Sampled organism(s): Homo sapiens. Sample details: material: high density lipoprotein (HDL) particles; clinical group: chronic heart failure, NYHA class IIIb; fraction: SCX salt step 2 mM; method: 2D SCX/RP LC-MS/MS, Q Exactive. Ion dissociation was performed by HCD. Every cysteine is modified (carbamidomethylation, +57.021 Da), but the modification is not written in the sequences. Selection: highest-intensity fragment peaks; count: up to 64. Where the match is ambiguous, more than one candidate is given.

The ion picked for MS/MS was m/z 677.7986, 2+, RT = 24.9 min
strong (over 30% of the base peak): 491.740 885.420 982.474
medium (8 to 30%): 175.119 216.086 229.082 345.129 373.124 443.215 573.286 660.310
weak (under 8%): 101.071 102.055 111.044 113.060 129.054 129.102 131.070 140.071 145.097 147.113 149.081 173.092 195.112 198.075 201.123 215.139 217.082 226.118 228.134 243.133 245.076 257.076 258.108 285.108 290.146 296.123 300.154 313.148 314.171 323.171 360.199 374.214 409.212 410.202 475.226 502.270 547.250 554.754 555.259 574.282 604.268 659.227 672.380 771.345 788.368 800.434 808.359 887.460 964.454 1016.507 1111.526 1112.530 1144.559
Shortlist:
- QDEPPQSPWDR (prob. 90%)
Modified residues: none; Precursor error: -9.1 ppm; Explained intensity: 58%; Species: Homo sapiens
Fragment matches: a1+ = 101.071; imm E = 102.055; y1+ = 175.119; int. PP = 195.112; int. DE-CO = 217.082; int. PQ = 226.118; int. DE = 245.076; y2+ = 290.146; int. PQS = 313.148; int. PPQ = 323.171; int. PPQS = 410.202; y7++ = 443.215; y8++ = 491.740; y5+ = 660.310; y6-NH3+ = 771.345; y6+ = 788.368; y7+ = 885.420; y8+ = 982.474; y9+ = 1111.526; y9+ isotope = 1112.530